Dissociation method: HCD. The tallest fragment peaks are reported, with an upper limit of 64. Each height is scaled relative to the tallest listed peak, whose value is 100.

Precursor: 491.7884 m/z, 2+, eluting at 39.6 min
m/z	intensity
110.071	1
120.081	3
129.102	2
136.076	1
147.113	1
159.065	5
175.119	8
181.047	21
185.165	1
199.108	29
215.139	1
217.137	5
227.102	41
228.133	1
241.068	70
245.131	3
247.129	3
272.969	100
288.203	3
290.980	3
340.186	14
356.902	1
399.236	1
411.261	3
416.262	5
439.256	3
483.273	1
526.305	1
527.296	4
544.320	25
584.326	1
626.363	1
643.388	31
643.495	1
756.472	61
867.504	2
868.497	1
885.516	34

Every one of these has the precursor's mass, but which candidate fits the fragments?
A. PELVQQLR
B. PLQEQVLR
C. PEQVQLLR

Selected: A, PELVQQLR. b and y ions matched in the spectrum: 10 for A, 3 for B and 5 for C.

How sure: firm
Ions assigned:
m/z 175.119: y_1
m/z 199.108: a_2
m/z 227.102: b_2
m/z 228.133: int(VQ)
m/z 288.203: y_2
m/z 340.186: b_3
m/z 399.236: y_3-NH3
m/z 411.261: a_4
m/z 416.262: y_3
m/z 439.256: b_4
m/z 483.273: p-NH3 2+
m/z 526.305: y_4-H2O
m/z 527.296: y_4-NH3
m/z 544.320: y_4
m/z 626.363: y_5-NH3
m/z 643.388: y_5
m/z 756.472: y_6
m/z 867.504: y_7-H2O
m/z 885.516: y_7